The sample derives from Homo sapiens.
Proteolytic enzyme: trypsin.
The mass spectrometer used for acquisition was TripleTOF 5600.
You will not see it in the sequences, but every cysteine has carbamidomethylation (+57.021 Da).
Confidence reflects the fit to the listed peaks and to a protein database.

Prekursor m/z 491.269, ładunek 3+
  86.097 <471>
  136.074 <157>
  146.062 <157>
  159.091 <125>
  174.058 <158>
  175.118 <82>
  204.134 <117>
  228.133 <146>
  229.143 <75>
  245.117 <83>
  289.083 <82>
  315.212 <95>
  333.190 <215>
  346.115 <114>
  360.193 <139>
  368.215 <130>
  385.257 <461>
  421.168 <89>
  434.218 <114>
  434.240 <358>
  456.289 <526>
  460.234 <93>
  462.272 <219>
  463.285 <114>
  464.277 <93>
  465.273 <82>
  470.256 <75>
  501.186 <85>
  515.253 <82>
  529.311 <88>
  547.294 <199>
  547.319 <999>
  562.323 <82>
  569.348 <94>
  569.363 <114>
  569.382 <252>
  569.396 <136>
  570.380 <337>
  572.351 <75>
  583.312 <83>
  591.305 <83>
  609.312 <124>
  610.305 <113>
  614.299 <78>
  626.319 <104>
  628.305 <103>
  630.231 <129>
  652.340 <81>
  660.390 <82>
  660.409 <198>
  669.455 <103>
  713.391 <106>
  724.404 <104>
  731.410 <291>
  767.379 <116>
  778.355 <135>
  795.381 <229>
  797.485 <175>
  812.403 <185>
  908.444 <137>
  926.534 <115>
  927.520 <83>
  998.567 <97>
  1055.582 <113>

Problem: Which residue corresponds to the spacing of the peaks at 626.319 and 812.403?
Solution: It works out to 186.084, which fits tryptophan (W) (residue mass 186.079).

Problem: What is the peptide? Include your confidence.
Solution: LNLNGNWLLTASR
Certainty: 0.99
Other candidates: none close

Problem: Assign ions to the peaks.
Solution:
* 86.097 = immonium L/I
* 159.091 = immonium W
* 175.118 = y1
* 228.133 = b2
* 333.190 = y3
* 434.240 = y4
* 529.311 = y5-H2O
* 547.319 = y5
* 626.319 = b6
* 660.409 = y6
* 795.381 = b7-NH3
* 812.403 = b7

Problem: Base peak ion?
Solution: The signal at m/z 547.319 corresponds to y5, namely the last 5 residues (LTASR), charge 1+.

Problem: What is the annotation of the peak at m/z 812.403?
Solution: The peak at m/z 812.403 belongs to b7, i.e. the first 7 residues (LNLNGNW), charge 1+.

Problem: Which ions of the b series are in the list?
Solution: b2, b6 and b7.

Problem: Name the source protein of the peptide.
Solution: pre-mRNA 3' end processing protein WDR33 (WDR33, Q9C0J8), residues 296 to 308.